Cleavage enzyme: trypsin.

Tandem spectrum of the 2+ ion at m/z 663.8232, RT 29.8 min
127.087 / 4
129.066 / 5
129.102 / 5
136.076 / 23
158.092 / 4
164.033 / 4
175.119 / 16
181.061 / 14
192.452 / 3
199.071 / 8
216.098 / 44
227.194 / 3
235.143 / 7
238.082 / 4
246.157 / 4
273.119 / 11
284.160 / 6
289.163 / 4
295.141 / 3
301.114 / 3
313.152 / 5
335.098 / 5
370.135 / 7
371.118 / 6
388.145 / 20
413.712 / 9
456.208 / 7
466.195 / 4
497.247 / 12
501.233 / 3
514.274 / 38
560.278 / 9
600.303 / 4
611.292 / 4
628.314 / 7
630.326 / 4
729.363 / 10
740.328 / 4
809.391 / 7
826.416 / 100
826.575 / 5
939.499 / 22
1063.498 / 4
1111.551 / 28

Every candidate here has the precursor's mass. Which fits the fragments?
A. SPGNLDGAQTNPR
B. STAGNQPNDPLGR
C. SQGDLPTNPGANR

C, that is, SQGDLPTNPGANR. Matching the b and y ions to the spectrum gives 1 for A, 1 for B and 13 for C.

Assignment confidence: almost certain
Ion assignments: 826.42 -> y8, 216.10 -> b2, 514.27 -> y5, 1111.55 -> y11, 939.50 -> y9, 388.15 -> b4, 175.12 -> y1, 497.25 -> y5-NH3, 273.12 -> b3, 729.36 -> y7, 413.71 -> y8 2+, 199.07 -> b2-NH3, 370.14 -> b4-H2O, 809.39 -> y8-NH3, 628.31 -> y6, 371.12 -> b4-NH3, 129.07 -> GA internal, 313.15 -> PTN internal, 289.16 -> y2, 611.29 -> y6-NH3, 158.09 -> y1-NH3, 301.11 -> QGD internal, 501.23 -> b5, 295.14 -> PTN-H2O internal